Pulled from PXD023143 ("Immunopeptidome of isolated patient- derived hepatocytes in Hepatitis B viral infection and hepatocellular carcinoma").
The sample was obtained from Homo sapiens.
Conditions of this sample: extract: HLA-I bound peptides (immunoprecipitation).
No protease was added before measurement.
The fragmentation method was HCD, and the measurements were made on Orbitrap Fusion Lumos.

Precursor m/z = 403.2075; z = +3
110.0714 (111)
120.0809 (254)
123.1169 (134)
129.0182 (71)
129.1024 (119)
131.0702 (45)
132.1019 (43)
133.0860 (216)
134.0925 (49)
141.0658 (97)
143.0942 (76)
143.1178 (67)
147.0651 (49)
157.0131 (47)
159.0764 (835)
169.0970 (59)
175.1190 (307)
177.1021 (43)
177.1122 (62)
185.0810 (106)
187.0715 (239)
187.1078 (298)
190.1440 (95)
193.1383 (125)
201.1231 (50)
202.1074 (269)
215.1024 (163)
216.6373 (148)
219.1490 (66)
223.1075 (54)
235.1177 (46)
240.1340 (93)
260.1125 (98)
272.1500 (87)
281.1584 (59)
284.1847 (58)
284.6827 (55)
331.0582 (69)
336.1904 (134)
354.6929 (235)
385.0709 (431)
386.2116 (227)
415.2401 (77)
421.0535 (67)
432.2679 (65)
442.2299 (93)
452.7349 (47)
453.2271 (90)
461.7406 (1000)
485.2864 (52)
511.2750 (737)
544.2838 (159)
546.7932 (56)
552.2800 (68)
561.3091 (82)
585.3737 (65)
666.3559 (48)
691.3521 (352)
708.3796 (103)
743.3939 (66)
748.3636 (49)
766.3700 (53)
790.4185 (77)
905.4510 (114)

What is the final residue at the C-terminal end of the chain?
R = arginine.

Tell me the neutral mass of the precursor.
Mass (neutral) 1206.601 Da, computed as (m/z − 1.00728) × 3.

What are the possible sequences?
DAVDVFETRR - 0.99

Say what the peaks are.
461.7406 = y7++ | 159.0764 = a2 | 511.2750 = y8++ | 691.3521 = y5-NH3 | 175.1190 = y1 | 187.1078 = internal VD-CO | 120.0809 = immonium F | 187.0715 = b2 | 354.6929 = y5++ | 215.1024 = internal VD | 544.2838 = y4-NH3 | 216.6373 = y3++ | 905.4510 = y7-NH3 | 708.3796 = y5 | 453.2271 = y7-NH3++ | 272.1500 = y4-H2O++ | 561.3091 = y4 | 415.2401 = y3-NH3 | 790.4185 = y6-NH3 | 432.2679 = y3 | 281.1584 = y4++ | 546.7932 = y9++ | 452.7349 = y7-H2O++

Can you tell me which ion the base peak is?
The ion y7++ accounts for m/z 461.7406: the last 7 residues (DVFETRR), charge 2+.

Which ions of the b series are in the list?
b2.